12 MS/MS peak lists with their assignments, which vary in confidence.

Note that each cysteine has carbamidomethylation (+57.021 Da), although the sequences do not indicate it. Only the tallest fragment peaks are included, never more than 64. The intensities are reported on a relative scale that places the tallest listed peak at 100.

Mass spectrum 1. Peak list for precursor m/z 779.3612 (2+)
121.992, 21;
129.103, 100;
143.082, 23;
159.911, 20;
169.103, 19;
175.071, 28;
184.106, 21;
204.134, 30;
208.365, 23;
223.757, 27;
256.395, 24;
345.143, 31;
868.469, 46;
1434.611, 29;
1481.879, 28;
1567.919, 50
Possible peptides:
- AASDESEFFVRDGK (confidence 90%)
Chemical formula: C67H100N18O25
Precursor mass error: -1.8 ppm
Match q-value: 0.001
Order not fixed by the main ion series: S3-D4, E5-E7, F8-D12, G13-K14
Fragment assignments:
m/z 129.103: y1-18
m/z 143.082: b2
m/z 204.134: y2
m/z 345.143: b4
m/z 868.469: y7

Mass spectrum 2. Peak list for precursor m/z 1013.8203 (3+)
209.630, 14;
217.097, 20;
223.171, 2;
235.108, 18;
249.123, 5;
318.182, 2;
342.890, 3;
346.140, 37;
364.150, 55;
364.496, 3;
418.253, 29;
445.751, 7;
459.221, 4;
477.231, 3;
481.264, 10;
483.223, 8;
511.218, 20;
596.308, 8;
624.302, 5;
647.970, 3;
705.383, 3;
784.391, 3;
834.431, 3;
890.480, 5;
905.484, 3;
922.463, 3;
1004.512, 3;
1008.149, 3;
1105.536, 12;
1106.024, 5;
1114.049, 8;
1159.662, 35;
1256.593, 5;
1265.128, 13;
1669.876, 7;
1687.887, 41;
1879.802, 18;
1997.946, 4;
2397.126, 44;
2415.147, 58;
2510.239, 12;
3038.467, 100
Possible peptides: unassigned

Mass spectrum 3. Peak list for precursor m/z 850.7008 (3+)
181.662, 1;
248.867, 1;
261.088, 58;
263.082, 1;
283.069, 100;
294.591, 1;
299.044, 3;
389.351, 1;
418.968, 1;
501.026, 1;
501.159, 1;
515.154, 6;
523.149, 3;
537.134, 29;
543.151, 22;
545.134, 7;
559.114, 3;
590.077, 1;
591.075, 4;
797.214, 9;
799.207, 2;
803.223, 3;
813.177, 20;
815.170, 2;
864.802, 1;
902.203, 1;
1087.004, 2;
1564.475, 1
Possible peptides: none found

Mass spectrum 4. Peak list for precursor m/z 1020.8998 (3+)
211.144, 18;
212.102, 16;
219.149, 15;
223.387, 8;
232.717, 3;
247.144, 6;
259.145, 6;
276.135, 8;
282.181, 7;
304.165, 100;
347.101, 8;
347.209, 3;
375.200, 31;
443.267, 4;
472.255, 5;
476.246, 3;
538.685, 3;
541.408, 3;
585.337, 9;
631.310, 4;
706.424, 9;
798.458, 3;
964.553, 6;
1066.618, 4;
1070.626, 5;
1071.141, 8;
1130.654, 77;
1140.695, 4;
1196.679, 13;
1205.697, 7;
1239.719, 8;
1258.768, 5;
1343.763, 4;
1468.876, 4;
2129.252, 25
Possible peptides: unidentified

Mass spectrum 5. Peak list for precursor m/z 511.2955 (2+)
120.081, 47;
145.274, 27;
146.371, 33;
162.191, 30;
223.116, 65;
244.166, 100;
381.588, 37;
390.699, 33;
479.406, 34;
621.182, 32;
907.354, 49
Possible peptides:
- FYRLPTPK (confidence 50%)
Fragment assignments:
m/z 120.081: Imm-F
m/z 244.166: y2

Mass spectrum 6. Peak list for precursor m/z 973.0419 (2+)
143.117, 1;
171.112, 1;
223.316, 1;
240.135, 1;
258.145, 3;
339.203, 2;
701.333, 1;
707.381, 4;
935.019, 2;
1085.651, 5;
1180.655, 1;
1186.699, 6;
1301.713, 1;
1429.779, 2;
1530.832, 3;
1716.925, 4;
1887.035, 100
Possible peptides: no peptide assigned

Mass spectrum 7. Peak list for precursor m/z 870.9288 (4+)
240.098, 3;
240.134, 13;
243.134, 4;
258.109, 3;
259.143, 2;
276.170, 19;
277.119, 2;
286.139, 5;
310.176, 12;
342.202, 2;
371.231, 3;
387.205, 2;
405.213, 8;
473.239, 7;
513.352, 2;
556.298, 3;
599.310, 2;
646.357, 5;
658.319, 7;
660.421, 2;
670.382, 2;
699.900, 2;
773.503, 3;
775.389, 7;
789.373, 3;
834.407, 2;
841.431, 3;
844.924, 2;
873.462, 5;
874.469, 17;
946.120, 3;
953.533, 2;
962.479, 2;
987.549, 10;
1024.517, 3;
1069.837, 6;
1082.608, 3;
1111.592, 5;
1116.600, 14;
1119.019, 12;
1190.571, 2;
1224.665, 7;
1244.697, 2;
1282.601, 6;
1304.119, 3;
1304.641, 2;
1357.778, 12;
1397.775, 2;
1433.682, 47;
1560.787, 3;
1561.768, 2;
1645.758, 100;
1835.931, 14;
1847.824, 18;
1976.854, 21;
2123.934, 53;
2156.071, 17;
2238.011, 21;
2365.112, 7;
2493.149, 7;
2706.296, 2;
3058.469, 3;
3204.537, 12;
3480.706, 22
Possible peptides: unassigned

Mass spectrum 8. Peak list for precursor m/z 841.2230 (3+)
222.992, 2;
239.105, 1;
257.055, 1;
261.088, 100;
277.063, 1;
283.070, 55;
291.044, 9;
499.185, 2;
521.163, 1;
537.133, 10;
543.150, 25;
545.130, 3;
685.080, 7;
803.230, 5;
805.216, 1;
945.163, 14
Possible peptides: none found

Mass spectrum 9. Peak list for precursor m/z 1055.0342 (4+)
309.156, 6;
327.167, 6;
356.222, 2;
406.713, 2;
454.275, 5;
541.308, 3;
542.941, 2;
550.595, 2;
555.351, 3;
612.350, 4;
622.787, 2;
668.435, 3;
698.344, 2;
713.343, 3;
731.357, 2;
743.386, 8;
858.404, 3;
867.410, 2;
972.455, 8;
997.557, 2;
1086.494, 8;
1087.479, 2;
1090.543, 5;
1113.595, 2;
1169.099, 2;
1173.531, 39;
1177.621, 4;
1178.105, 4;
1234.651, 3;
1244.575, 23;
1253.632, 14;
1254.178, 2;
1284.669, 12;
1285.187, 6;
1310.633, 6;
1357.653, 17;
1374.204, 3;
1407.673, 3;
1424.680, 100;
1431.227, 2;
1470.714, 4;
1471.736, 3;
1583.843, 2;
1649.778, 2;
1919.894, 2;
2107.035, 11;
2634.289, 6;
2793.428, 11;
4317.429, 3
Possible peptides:
- FIAEGVRESTYGNPQTIEEALAKEIILASNNDMASHAVK (confidence 90%)
Chemical formula: C183H294N50O62S
Precursor mass error: -0.8 ppm
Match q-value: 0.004
Order not fixed by the main ion series: F1-T10, P14-Q15, T16-I17, E18-E24, H36-K39
Fragment assignments:
m/z 309.156: internal-PQT-18
m/z 327.167: internal-PQT
m/z 454.275: y4
m/z 541.308: y5
m/z 612.350: y6
m/z 622.787: y12^2+
m/z 743.386: y7
m/z 858.404: y8
m/z 867.410: b16-17^2+
m/z 972.455: y9
m/z 1086.494: y10
m/z 1090.543: b10
m/z 1169.099: y22-17^2+
m/z 1173.531: y11
m/z 1177.621: y22^2+
m/z 1244.575: y12
m/z 1253.632: b11
m/z 1284.669: y24^2+
m/z 1310.633: b12
m/z 1357.653: y13
m/z 1374.204: b25^2+
m/z 1407.673: b13-17
m/z 1424.680: b13
m/z 1470.714: y14
m/z 1583.843: y15
m/z 1649.778: b15
m/z 2634.289: b24
m/z 2793.428: y26

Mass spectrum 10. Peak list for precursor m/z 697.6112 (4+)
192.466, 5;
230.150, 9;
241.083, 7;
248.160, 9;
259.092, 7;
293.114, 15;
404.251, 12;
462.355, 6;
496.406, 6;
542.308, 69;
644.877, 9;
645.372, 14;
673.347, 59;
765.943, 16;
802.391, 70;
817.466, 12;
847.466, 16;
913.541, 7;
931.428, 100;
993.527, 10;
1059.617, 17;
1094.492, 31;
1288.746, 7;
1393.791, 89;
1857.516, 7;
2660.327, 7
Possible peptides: unassigned

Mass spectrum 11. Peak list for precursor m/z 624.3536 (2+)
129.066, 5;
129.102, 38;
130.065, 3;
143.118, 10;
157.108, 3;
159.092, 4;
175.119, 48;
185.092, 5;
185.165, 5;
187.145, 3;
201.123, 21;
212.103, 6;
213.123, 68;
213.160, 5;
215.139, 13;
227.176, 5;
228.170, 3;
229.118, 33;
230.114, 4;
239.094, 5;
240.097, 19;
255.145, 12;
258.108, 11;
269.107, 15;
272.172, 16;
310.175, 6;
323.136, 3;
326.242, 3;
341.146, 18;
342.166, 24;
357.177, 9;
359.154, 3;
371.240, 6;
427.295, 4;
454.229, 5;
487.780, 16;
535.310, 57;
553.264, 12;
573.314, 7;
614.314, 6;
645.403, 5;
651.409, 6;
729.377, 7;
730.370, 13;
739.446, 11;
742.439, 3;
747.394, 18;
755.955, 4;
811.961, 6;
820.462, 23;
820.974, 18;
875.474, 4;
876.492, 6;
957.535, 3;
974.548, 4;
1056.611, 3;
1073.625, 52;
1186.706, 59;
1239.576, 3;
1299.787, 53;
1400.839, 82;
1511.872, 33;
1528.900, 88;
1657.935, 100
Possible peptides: unknown

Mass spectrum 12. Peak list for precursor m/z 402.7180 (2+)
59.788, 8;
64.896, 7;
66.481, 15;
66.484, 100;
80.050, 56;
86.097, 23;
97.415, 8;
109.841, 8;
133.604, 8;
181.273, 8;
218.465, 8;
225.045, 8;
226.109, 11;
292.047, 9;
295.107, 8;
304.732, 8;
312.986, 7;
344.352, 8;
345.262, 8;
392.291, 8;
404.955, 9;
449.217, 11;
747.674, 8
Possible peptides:
- EIIGNMK (confidence 55%)
Fragment assignments:
m/z 86.097: Imm-L/I
m/z 449.217: y4

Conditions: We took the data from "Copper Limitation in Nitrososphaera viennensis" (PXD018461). The material is from Nitrososphaera viennensis EN76. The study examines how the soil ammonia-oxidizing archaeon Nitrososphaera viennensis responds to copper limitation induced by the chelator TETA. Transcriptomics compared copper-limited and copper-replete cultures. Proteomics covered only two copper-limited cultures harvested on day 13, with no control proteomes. Peptides were produced with trypsin as the protease. Spectra from Q Exactive Plus. The peak lists were processed by MaxQuant, which moves fragments of known charge to their 1+ m/z.